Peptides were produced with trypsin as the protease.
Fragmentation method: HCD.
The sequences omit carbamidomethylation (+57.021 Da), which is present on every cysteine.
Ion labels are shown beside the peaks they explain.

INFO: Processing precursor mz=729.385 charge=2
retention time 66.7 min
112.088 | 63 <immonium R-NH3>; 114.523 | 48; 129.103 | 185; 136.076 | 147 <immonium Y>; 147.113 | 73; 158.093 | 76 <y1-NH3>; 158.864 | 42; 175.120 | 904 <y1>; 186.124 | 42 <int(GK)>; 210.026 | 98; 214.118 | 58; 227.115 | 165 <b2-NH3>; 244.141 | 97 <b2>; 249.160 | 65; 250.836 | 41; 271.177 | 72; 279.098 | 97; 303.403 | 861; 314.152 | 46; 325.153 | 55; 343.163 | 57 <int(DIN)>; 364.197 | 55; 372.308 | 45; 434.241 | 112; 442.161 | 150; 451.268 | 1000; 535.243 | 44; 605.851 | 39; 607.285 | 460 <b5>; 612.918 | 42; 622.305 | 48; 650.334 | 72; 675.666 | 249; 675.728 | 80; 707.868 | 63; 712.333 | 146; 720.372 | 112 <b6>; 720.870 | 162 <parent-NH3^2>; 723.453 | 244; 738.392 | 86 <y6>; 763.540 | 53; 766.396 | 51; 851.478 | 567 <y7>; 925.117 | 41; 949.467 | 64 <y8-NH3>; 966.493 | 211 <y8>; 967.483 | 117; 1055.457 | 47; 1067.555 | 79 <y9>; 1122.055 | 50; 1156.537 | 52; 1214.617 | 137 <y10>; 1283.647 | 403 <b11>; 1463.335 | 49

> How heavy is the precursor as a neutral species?
Computed: 1456.755 Da. Method: (m/z − 1.00728) × 2.

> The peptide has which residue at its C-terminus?
Arginine, symbol R.

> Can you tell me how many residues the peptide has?
Its length is 12 residues.

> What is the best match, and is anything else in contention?
SRFTDINYTGKR (prob. 0.99)